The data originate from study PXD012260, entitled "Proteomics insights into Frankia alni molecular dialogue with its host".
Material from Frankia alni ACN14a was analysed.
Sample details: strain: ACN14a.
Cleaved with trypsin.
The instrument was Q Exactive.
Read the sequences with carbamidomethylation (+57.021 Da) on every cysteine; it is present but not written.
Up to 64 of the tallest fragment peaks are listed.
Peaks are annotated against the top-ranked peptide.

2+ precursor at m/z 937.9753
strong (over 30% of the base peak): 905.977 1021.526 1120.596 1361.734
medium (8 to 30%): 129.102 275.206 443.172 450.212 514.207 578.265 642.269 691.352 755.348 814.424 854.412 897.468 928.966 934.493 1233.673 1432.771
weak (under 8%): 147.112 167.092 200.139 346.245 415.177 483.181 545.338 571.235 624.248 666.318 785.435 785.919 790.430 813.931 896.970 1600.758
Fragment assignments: y1 +K = 147.112; y2 +K = 275.206; y3 +A = 346.245; y5 +AQ = 545.338; y8 +SGT = 790.430; y10 +GS = 934.493; y11 +S = 1021.526; y12 +V = 1120.596; y13 +I = 1233.673; y15 +GA = 1361.734; y16 +A = 1432.771; y18(2+) +GH = 813.931; b4 = 443.172; b5 +A = 514.207; b6 +G = 571.235; b7 +A = 642.269; b8 +I = 755.348; b9 +V = 854.412; b18 = 1600.758; y1-H2O = 129.102; b5-CH4SO = 450.212; b7-CH4SO = 578.265; b7-H2O = 624.248; b8-CH4SO = 691.352; a4 = 415.177; prec-CH4SO(2+) = 905.977; prec-H2O(2+) = 928.966; internal AK = 200.139
ID: TM(ox)GHAGAIVSGSSGTAQAKK
Confidence: very high
Formula: C76H131N25O28S; Calculated monoisotopic mass: 1873.9316 Da; Error: +2.4 ppm; Backbone bonds with an ion: 13 of 19; Protein match: Succinate--CoA ligase [ADP-forming] subunit alpha (sucD, Q0RRJ9); Protein positions: 243-262; Organism: Frankia alni; Neutral mass: 1873.936 Da; Order not fixed by the main ion series: T1-M2, G3-H4, G11-S12, S13-T15, A16-Q17